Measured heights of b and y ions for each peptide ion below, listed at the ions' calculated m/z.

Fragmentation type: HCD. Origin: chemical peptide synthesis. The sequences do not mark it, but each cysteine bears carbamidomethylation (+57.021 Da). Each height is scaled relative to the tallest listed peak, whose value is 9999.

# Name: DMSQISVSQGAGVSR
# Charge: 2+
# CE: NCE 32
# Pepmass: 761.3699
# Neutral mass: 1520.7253
175.119[799] "y1";247.075[1593] "b2";262.151[447] "y2";334.107[479] "b3";361.219[94] "y3";418.241[472] "y4";462.165[666] "b4";489.278[176] "y5";546.299[1091] "y6";575.249[388] "b5"
662.281[84] "b6";674.358[569] "y7";761.390[9999] "y8";860.458[1261] "y9";947.490[5864] "y10";1060.575[1817] "y11";1188.633[247] "y12";1275.665[352] "y13"

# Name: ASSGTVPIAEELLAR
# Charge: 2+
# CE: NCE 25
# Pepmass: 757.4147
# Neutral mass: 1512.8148
159.076[84] "b2";175.119[111] "y1";246.108[124] "b3";246.156[170] "y2";303.130[106] "b4";359.240[117] "y3";404.178[538] "b5";472.324[111] "y4";503.246[1941] "b6";506.295[1242] "y9++"
555.830[326] "y10++";600.299[38] "b7";601.367[156] "y5";634.864[43] "y12++";678.380[227] "y13++";713.383[98] "b8";721.896[50] "y14++";730.409[265] "y6";784.420[45] "b9";801.446[522] "y7"
913.463[26] "b10";914.531[167] "y8";1011.583[9999] "y9";1110.652[610] "y10";1155.589[16] "b12";1211.699[189] "y11";1268.721[141] "y12";1355.753[67] "y13"

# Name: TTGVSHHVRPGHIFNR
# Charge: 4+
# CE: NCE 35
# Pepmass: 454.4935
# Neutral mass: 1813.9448
175.119[1188] "y1";203.103[1398] "b2";411.564[1811] "y10+++";436.230[1960] "y3";457.250[3369] "y11+++";486.260[4353] "y12+++";498.778[957] "y8++";519.283[1384] "y13+++";538.290[8608] "y14+++";548.312[2885] "y9++"
549.314[1626] "y4";571.973[3349] "y15+++";616.842[9999] "y10++";685.371[2374] "y11++";686.373[1047] "y5";728.887[3930] "y12++";778.421[565] "y13++";840.448[701] "y7"